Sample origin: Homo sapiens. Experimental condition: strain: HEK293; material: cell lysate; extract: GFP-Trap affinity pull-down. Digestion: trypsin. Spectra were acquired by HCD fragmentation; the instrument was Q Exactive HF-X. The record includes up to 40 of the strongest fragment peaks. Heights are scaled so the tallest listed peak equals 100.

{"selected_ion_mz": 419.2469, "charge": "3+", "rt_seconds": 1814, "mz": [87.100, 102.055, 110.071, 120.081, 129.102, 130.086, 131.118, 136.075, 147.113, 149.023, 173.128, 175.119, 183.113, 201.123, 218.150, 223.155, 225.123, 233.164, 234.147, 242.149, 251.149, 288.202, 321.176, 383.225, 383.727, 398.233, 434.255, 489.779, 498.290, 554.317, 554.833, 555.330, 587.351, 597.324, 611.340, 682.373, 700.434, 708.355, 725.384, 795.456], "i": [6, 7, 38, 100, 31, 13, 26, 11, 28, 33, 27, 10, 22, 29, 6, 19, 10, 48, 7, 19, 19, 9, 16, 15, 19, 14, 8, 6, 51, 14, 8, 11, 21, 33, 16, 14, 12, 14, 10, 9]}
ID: FISLLQHNRK
Estimated probability: 0.99
Elemental formula: C57H94N18O14
Precursor error: -0.7 ppm
Explained intensity: 59%
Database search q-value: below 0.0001
Protein match: dTDP-D-glucose 4,6-dehydratase (TGDS, O95455)
Precursor neutral mass: 1254.719 Da
Residues whose order the peaks leave open: S3-L4, H7-R9
Peaks accounted for: 110.071 (immonium H), 120.081 (immonium F), 129.102 (y_1-H2O), 130.086 (y_1-NH3), 147.113 (y_1), 173.128 (internal IS-CO), 183.113 (internal IS-H2O), 201.123 (internal IS), 233.164 (a_2), 242.149 (internal LQ), 398.233 (y_6++), 489.779 (y_8-NH3++), 498.290 (y_8++), 554.317 (y_4), 554.833 (y_9++), 555.330 (y_9++ iso1), 682.373 (y_5), 795.456 (y_6)